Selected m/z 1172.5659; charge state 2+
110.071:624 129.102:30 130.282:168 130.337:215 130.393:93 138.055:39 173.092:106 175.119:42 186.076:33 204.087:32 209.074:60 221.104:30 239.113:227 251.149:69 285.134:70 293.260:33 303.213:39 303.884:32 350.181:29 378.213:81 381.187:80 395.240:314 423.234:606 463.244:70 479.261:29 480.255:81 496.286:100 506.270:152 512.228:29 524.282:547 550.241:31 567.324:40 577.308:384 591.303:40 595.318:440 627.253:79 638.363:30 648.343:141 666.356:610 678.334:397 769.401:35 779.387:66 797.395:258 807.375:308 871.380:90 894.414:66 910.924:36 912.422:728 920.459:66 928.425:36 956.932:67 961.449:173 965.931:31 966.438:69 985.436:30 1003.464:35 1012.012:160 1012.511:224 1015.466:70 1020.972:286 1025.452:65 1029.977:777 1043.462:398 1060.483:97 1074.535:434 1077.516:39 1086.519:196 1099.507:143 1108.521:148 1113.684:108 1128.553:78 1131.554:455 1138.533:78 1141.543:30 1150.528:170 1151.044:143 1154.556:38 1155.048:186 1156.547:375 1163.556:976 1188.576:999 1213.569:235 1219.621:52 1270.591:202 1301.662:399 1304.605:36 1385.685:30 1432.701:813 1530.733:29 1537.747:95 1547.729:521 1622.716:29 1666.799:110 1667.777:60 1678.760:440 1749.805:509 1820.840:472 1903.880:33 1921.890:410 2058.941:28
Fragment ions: 303.213 y_2 +RK, 463.244 y_3 +C(cam), 591.303 y_4 +Q, 678.334 y_5 +S, 807.375 y_6 +E, 920.459 y_7 +I, 1074.535 y_9 +PG, 1131.554 y_10 +G, 1188.576 y_11 +G, 1301.662 y_12 +L, 1432.701 y_13 +M, 1547.729 y_14 +D, 1678.760 y_15 +M, 1749.805 y_16 +A, 1820.840 y_17 +A, 910.924 y_17++, 1921.890 y_18 +T, 961.449 y_18++, 2058.941 y_19 +H, 1029.977 y_19++, 1086.519 y_20++ +I, 173.092 b_2 +TA, 423.234 b_4 +IH, 524.282 b_5 +T, 595.318 b_6 +A, 666.356 b_7 +A, 797.395 b_8 +M, 912.422 b_9 +D, 1043.462 b_10 +M, 1156.547 b_11 +L, 1213.569 b_12 +G, 1270.591 b_13 +G, 1537.747 b_16 +PGI, 1666.799 b_17 +E, 1099.507 b_21++, 129.102 y_1-H2O, 1903.880 y_18-H2O, 1020.972 y_19-H2O++, 1077.516 y_20-H2O++, 506.270 b_5-H2O, 577.308 b_6-H2O, 648.343 b_7-H2O, 779.387 b_8-H2O, 894.414 b_9-H2O, 1025.452 b_10-H2O, 1138.533 b_11-H2O, 395.240 a_4, 496.286 a_5, 567.324 a_6, 638.363 a_7, 769.401 a_8, 1015.466 a_10, 1128.553 a_11, 1163.556 p-H2O++, 221.104 internal HT-H2O, 239.113 internal HT, 251.149 internal IH, 381.187 internal HTAA, 110.071 imm. H
Proposed sequence: TAIHTAAMDMLGGPGIESQC(cam)RK 0.99
PTMs: carbamidomethylation on C20
Theoretical neutral mass: 2343.1134 Da
Error: +1.7 ppm
Bonds covered: 19 of 21
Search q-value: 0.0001
Observed mass: 2343.117 Da

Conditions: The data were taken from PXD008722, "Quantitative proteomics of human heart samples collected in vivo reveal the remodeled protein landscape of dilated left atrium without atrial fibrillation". The sample was sourced from Homo sapiens. Recorded for this sample: material: right atrium biopsy; clinical group: mitral valve regurgitation; fraction: 4. enzyme=trypsin. Instrument used: Q Exactive. Fragmentation used: HCD.